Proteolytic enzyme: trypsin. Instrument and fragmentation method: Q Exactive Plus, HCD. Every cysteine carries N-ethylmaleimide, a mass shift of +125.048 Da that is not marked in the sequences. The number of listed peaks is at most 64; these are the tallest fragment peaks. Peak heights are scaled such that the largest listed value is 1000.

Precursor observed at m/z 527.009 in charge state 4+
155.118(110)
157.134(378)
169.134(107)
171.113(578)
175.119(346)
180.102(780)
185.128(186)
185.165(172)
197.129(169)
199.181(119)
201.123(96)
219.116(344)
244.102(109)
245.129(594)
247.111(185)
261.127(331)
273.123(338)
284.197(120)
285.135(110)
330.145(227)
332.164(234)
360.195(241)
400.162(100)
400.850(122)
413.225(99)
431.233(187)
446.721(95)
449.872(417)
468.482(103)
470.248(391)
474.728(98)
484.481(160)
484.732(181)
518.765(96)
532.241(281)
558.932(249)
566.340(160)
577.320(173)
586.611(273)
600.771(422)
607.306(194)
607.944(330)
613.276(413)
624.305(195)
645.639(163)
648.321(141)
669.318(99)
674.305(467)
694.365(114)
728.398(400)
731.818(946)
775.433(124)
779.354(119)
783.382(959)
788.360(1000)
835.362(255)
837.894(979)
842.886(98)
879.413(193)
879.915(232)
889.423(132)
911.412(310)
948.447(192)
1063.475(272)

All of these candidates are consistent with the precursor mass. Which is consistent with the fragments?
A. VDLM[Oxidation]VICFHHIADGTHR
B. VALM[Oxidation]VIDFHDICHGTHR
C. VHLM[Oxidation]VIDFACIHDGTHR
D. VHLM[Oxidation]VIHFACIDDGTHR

B, that is, VALM[Oxidation]VIDFHDICHGTHR. Matches (b and y ions) = 5 for A, 24 for B, 6 for C and 4 for D.

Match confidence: 99%
Assigned peaks:
157.134 int AL-CO
171.113 b_2
175.119 y_1
185.128 int AL
219.116 int M[Oxidation]V-CO
247.111 int M[Oxidation]V
261.127 int LM[Oxidation]
284.197 b_3
285.135 int FH
332.164 int ALM[Oxidation]
360.195 int LM[Oxidation]V
400.162 int DFH
400.850 y_9³⁺
413.225 y_3
431.233 b_4
449.872 y_10³⁺
470.248 y_4
474.728 y_7²⁺
484.481 y_15⁴⁺
484.732 y_15⁴⁺ isotope
532.241 y_8²⁺
558.932 y_13³⁺
600.771 y_9²⁺
607.306 y_5
607.944 y_14³⁺
645.639 y_15³⁺
669.318 y_16³⁺
674.305 y_10²⁺
731.818 y_11²⁺
779.354 y_12-H2O²⁺
788.360 y_12²⁺
835.362 y_6
837.894 y_13²⁺
879.413 y_14-CH4SO²⁺
879.915 y_14-CH4SO²⁺ isotope
911.412 y_14²⁺
948.447 y_7
1063.475 y_8